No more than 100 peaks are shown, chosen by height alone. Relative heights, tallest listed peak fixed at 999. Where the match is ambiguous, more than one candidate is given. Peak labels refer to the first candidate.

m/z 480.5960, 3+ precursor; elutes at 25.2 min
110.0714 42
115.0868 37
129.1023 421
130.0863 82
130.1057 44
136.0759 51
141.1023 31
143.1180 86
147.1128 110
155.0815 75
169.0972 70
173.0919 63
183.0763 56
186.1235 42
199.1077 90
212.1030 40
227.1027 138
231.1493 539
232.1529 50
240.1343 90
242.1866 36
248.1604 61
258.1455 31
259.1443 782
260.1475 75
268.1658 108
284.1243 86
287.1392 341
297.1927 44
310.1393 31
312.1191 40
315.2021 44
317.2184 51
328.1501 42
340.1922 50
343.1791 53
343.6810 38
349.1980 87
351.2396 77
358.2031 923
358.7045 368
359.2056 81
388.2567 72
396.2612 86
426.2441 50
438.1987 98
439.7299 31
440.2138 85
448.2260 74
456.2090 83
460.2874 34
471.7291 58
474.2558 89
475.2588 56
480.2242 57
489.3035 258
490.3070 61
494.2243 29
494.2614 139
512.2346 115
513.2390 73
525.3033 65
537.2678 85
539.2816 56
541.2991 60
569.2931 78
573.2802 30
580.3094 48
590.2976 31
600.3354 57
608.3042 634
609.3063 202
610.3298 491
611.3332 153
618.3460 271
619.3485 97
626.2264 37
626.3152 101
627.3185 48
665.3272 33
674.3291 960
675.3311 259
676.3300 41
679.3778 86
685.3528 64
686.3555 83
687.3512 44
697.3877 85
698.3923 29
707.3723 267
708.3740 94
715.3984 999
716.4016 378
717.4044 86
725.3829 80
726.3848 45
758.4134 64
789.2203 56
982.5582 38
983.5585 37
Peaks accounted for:
y(7)	715.3984
y(7)^2	358.2031
b(6)-18	608.3042
y(1)-18	129.1023
y(7) isotope	716.4016
y(7)^2 isotope	358.7045
y(6)	618.3460
b(7)-18	707.3723
y(5)	489.3035
b(6)-18 isotope	609.3063
PAVPE internal	494.2614
y(1)	147.1128
PAV internal	268.1658
b(6)	626.3152
y(6) isotope	619.3485
b(7)-18 isotope	708.3740
y(7)-18^2	349.1980
y(7) 2nd isotope	717.4044
KPAV internal	396.2612
y(7)-18	697.3877
b(4)-18	440.2138
b(5)-18	537.2678
PETAG internal	456.2090
y(1)-17	130.0863
y(7)^2 2nd isotope	359.2056
b(7)	725.3829
PETAGI internal	569.2931
y(4)	388.2567
a(2)	173.0919
y(5) isotope	490.3070
y(6)-18	600.3354
b(2)-18	183.0763
y(3)	317.2184
b(6) isotope	627.3185
b(7) isotope	726.3848
KPA internal	297.1927
y(1)-18 isotope	130.1057
PET internal	328.1501
b(3)-18	312.1191
y(10)	982.5582
y(10) isotope	983.5585
y(2)-18	242.1866
PET-18 internal	310.1393
y(7)-18 isotope	698.3923
Leading candidate: EAEKPAVPETAGIK
Conf.: confident
Formula: C63H106N16O22
Intensity explained: 52%
Bonds covered: 8 of 13
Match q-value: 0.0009
Species: Mus musculus
Precursor neutral mass: 1438.766 Da

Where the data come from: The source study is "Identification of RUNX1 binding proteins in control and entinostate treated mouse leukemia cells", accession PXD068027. In terms of species, the sample is from Mus musculus. Experimental condition: strain: CM+ leukemia cells (Cbfb+/56M, Mx1-Cre+), mixed C57BL/6;129S background; material: leukemia cells, nuclear lysate; health: acute myeloid leukemia; treatment: vehicle (DMSO); time: 24 h; extract: anti-RUNX1 immunoprecipitation. Proteolysis: trypsin. The peptide ions were fragmented by HCD; the mass spectrometer was Orbitrap Fusion Lumos.